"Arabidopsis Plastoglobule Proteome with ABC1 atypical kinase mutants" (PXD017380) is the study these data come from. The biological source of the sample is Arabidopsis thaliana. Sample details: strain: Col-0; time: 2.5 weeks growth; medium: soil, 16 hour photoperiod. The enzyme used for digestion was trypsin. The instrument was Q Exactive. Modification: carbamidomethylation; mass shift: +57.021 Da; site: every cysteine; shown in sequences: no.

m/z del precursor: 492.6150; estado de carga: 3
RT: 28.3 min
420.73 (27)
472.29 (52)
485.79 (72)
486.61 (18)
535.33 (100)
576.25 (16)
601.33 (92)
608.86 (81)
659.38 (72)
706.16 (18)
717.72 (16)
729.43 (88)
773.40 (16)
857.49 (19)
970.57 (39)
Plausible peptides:
1. GTTFVLQKETVPR: 99%
Mods: none
Elemental formula: C66H110N18O20
Precursor error: +5.9 ppm
Explained intensity: 91%
Measured neutral mass: 1474.823 Da
Stretches of unproven order: G1-T2, T10-R13
Interpreted peaks: y_9(2+) 535.33 | y_5 601.33 | y_6 729.43 | y_10(2+) 608.86 | y_11(2+) 659.38 | y_8(2+) 485.79 | y_4 472.29 | y_8 970.57 | y_7-17(2+) 420.73 | y_7 857.49 | parent-18(3+) 486.61